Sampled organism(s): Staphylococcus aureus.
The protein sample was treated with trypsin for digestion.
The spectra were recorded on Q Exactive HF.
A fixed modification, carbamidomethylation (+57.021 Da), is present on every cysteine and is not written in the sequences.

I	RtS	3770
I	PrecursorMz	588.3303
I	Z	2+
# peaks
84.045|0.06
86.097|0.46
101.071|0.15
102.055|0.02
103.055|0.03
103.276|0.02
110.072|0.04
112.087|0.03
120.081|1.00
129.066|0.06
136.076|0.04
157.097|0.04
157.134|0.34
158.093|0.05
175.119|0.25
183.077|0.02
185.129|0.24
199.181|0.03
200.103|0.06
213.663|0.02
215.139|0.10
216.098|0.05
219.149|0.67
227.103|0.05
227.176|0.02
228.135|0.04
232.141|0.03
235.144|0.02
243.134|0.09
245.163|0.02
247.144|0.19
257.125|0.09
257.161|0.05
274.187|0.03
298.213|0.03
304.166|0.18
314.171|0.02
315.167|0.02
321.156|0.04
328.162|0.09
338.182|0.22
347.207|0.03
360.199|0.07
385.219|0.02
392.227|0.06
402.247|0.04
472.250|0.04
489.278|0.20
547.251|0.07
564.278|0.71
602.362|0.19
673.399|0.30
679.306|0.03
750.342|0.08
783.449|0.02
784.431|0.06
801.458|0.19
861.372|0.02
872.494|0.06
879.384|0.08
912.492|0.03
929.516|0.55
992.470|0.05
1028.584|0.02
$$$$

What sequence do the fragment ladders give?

For precursor m/z 588.3303 and charge 2+: neutral mass 1174.646 Da.

y ladder as read from the C-terminus, with water plus a proton (19.018) as the base:
y1 175.119: +156.101 = R
y2 274.187: +99.068 = V
y3 402.247: +128.060 = Q
y4 489.278: +87.031 = S
y5 602.362: +113.084 = L/I
y6 673.399: +71.037 = A
y7 801.458: +128.059 = Q
y8 872.494: +71.036 = A
y9 929.516: +57.022 = G
y10 1028.584: +99.068 = V
Beyond the last y ion, up to the whole peptide (MH+): 147.07 = F

b series from the N-terminal end, starting value H+ (1.007):
b2 247.144: +246.137 = maybe F + V; order not shown
b3 304.166: +57.022 = G

It matches FVGAQAISQVR, which is 1174.646 Da by calculation. Caveat: nothing in these steps tells L from I.

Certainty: 0.99
Identified fragments: {"84.045": "immonium Q-NH3", "86.097": "immonium L/I", "101.071": "immonium Q", "112.087": "immonium R-NH3", "120.081": "immonium F", "129.066": "int(GA)", "157.097": "int(VG)", "158.093": "y1-NH3", "175.119": "y1", "200.103": "int(AQ)", "216.098": "int(SQ)", "219.149": "a2", "228.135": "int(QV)", "247.144": "b2", "257.125": "int(GAQ)", "257.161": "y2-NH3", "274.187": "y2", "304.166": "b3", "315.167": "int(SQV)", "328.162": "int(GAQA)", "385.219": "y3-NH3", "392.227": "y7-H2O^2+", "402.247": "y3", "472.250": "y4-NH3", "489.278": "y4", "602.362": "y5", "673.399": "y6", "783.449": "y7-H2O", "784.431": "y7-NH3", "801.458": "y7", "872.494": "y8", "912.492": "y9-NH3", "929.516": "y9", "1028.584": "y10"}
Apparently also in the isolation window: ALLEADPEYR/2 at m/z 588.80, with b2 185.129, b3 298.213, y2 338.182, y4 564.278, y5 679.306, y6 750.342, y7 879.384, y8 992.470